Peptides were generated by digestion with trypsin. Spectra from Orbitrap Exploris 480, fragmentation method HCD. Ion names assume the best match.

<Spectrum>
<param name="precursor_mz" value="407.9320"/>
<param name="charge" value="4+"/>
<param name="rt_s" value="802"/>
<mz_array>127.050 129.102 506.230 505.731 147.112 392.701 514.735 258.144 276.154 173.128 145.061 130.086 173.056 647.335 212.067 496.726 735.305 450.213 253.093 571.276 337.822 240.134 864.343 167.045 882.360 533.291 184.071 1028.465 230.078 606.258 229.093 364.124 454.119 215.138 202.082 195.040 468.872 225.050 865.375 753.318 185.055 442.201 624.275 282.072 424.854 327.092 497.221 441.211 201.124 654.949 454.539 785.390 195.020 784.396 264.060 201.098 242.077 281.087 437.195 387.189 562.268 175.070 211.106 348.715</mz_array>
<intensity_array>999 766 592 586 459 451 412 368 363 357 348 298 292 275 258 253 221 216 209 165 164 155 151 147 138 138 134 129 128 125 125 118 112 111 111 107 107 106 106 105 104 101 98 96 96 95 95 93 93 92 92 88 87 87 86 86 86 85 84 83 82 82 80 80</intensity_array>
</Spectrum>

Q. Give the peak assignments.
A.
129.102  y(1)-H2O
506.230  y(8)-H2O++ isotope
505.731  y(8)-H2O++
147.112  y(1)
392.701  y(6)++
514.735  y(8)++
258.144  y(2)-H2O
276.154  y(2)
173.128  int. SL-CO
145.061  a(2)
130.086  y(1)-NH3
173.056  b(2)
647.335  y(5)
450.213  y(7)++
253.093  int. DH
571.276  y(9)++
533.291  y(4)
184.071  int. NS-H2O
1028.465  y(8)
230.078  int. DN
229.093  int. NN
202.082  int. NS
441.211  y(7)-H2O++
201.124  int. SL
784.396  y(6)
201.098  int. NN-CO
387.189  y(3)-H2O
562.268  y(9)-H2O++

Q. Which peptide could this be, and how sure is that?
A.
- GDNNSLEDHNKEEK (prob. 0.99)